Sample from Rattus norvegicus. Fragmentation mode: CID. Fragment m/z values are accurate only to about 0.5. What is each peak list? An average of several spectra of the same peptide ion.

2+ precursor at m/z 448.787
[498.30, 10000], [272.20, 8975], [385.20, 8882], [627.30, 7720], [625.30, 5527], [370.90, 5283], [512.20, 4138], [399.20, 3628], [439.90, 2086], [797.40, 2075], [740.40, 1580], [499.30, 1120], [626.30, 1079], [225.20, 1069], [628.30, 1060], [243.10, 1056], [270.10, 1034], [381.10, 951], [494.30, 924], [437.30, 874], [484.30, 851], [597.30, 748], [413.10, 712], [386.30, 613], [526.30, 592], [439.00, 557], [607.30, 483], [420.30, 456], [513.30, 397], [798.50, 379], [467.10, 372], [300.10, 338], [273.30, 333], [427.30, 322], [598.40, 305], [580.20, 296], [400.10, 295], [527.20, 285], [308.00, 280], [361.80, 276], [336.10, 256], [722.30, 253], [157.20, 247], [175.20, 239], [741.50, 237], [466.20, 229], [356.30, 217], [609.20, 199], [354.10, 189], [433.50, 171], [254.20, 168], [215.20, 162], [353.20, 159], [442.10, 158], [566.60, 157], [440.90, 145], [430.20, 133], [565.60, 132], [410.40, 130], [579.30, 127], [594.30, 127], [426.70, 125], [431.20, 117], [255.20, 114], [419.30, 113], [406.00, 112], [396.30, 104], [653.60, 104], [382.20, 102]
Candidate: IREILPR [low]; or IRELIPR [low]
Marked peaks (first sequence): {"y1": 175.20, "y2": 272.20, "y3": 385.20, "y4": 498.30, "y5": 627.30, "b2": 270.10, "b3": 399.20, "b4": 512.20, "b5": 625.30, "b6": 722.30, "b3-H2O": 381.10, "b4-H2O": 494.30, "b5-H2O": 607.30, "a4": 484.30, "a5": 597.30, "parent-H2O(2+)": 439.90, "y3 isotope": 386.30, "b3 isotope": 400.10, "y4 isotope": 499.30, "b4 isotope": 513.30, "b5 isotope": 626.30, "y5 isotope": 628.30}